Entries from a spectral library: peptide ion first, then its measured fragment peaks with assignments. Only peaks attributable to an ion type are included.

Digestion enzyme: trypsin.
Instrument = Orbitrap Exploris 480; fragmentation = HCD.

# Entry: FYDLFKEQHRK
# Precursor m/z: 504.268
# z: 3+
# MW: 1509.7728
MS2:
120.081 ... 10000 (immonium F), 600.831 ... 6982 (y9(2+)), 682.363 ... 4263 (y10(2+)), 283.146 ... 4077 (a2), 136.077 ... 3953 (immonium Y), 697.377 ... 2417 (y5)
543.317 ... 2240 (y8(2+)), 486.775 ... 2139 (y7(2+)), 129.103 ... 1849 (y1-H2O), 825.473 ... 1371 (y6), 201.125 ... 1005 (internal DL-CO), 568.337 ... 898 (y4)
413.241 ... 880 (y6(2+)), 592.323 ... 872 (y9-NH3(2+)), 972.541 ... 734 (y7), 276.172 ... 685 (internal FK), 591.822 ... 563 (y9-H2O(2+)), 426.168 ... 534 (b3)
673.858 ... 527 (y10-H2O(2+)+i), 229.121 ... 461 (internal DL), 440.275 ... 429 (y3), 392.184 ... 393 (internal YDL), 311.141 ... 387 (b2), 279.101 ... 374 (internal YD)
673.362 ... 335 (y10-H2O(2+)), 147.114 ... 275 (y1), 303.216 ... 255 (y2), 680.353 ... 253 (y5-NH3), 110.072 ... 200 (immonium H)
//
Posterior probability: 99%

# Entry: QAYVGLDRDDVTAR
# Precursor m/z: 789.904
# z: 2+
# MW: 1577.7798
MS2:
781.391 ... 10000 (p-NH3(2+)), 780.895 ... 4137 (p-H2O(2+)), 446.274 ... 2205 (y4), 1133.526 ... 1770 (b10), 1100.545 ... 1410 (y10-NH3), 175.120 ... 1289 (y1)
561.305 ... 995 (y5), 416.720 ... 874 (y7(2+)), 1018.504 ... 510 (b9), 136.076 ... 504 (immonium Y), 200.105 ... 454 (b2), 1404.675 ... 448 (b13)
676.331 ... 388 (y6), 1199.600 ... 352 (y11-NH3), 1116.512 ... 347 (b10-NH3), 363.166 ... 340 (b3), 747.362 ... 293 (b7), 1043.524 ... 272 (y9-NH3)
172.110 ... 266 (a2), 346.144 ... 180 (b3-NH3)
//
Posterior probability: 99%